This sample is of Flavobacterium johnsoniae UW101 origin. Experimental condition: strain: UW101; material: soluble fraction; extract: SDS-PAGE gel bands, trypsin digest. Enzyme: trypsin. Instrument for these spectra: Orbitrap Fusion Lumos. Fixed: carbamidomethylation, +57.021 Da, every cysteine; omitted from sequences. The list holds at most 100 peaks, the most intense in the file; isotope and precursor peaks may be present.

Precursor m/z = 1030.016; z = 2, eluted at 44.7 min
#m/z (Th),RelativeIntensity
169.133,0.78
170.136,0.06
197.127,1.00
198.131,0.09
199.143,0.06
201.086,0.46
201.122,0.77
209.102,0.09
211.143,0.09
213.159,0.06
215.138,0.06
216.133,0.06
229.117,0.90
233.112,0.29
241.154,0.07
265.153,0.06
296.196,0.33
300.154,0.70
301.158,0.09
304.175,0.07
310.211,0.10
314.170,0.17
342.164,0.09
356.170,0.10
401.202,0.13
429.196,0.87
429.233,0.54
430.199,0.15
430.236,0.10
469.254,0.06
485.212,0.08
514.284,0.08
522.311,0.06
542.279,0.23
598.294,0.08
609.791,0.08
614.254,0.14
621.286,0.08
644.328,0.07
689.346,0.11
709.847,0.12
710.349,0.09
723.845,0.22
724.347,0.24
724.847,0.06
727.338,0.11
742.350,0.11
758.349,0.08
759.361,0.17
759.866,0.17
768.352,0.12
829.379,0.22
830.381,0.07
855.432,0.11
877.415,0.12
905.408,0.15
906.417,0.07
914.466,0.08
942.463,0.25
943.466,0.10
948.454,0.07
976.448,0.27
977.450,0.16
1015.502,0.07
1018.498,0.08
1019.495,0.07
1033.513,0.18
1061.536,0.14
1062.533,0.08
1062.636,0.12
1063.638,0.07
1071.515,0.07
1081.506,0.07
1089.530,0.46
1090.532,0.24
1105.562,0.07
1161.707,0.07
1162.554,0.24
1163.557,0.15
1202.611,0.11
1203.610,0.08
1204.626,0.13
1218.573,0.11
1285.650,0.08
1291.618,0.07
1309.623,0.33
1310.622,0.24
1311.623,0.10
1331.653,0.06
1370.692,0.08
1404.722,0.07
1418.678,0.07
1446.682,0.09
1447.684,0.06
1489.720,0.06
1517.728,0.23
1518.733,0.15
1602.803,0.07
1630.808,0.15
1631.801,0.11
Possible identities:
1) DLAEIFSKEEFHALPVVD [very high, 99%]
Modifications: none; Share of listed intensity explained: 69%; Protein match: CBS domain containing protein (Fjoh_1068, A5FL09); Residues: 100-117; Taxon: Flavobacterium johnsoniae; Cleavage: one end was not made by the enzyme; Stretches of unproven order: D1-L2, S7-E9, P15-V16, V17-D18
Annotated peaks: 233.112 is y2+ +VD | 429.233 is y4+ +PV | 1370.692 is y12+ | 229.117 is b2+ +DL | 300.154 is b3+ +A | 429.196 is b4+ +E | 542.279 is b5+ +I | 689.346 is b6+ +F | 1033.513 is b9+ +SKE | 1162.554 is b10+ +E | 1309.623 is b11+ +F | 1446.682 is b12+ +H | 723.845 is b12++ | 1517.728 is b13+ +A | 759.361 is b13++ | 1630.808 is b14+ +L | 314.170 is y3-H2O+ | 1015.502 is b9-H2O+ | 1291.618 is b11-H2O+ | 855.432 is b15-H2O++ | 201.122 is a2+ | 401.202 is a4+ | 514.284 is a5+ | 1489.720 is a13+ | 1602.803 is a14+ | 169.133 is PV-CO internal | 197.127 is PV internal | 199.143 is VV internal | 201.086 is AE internal | 209.102 is HA internal | 211.143 is LP internal | 216.133 is SK internal | 296.196 is PVV internal | 310.211 is LPV internal | 356.170 is FHA internal | 469.254 is FHAL internal | 485.212 is EFHA internal | 170.136 is PV-CO internal iso1 | 198.131 is PV internal iso1 | 301.158 is b3+ iso1 | 430.199 is b4+ iso1 | 430.236 is y4+ iso1 | 724.347 is b12++ iso1 | 724.847 is b12++ iso2 | 759.866 is b13++ iso1 | 1163.557 is b10+ iso1 | 1310.622 is b11+ iso1 | 1311.623 is b11+ iso2 | 1447.684 is b12+ iso1 | 1518.733 is b13+ iso1 | 1631.801 is b14+ iso1